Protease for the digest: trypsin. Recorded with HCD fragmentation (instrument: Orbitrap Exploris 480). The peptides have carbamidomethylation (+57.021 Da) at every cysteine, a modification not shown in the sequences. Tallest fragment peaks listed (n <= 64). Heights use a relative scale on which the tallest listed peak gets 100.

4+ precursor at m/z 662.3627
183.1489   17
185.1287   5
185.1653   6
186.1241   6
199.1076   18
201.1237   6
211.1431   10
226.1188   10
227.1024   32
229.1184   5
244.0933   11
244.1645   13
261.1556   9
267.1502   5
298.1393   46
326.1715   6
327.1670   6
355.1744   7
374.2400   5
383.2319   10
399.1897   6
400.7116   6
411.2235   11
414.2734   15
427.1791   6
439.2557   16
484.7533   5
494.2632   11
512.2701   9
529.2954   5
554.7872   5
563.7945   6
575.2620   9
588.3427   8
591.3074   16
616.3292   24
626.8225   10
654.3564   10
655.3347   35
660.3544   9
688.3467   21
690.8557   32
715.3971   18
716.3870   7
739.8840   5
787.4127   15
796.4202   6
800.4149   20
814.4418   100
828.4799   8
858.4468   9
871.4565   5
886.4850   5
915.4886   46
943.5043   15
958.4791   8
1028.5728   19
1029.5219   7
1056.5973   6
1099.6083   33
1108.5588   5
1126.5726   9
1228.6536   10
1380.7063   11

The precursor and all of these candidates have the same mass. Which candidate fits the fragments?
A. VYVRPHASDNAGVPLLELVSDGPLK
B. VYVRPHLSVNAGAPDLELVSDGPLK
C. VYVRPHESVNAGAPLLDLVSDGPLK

Pick C, VYVRPHESVNAGAPLLDLVSDGPLK. Per candidate, the matched b and y ions number 6 for A, 6 for B and 14 for C.

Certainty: 0.99
Explained peaks: 226.1188 (int(GAP)), 414.2734 (y4), 439.2557 (int(PLLD)), 484.7533 (b8++), 512.2701 (y5-NH3), 529.2954 (y5), 591.3074 (b10++), 616.3292 (y6), 626.8225 (b11++), 655.3347 (b12++), 690.8557 (b13++), 715.3971 (y7), 787.4127 (b15-NH3++), 796.4202 (b23+++), 828.4799 (y8), 943.5043 (y9), 1056.5973 (y10), 1108.5588 (b21-NH3++), 1380.7063 (b13)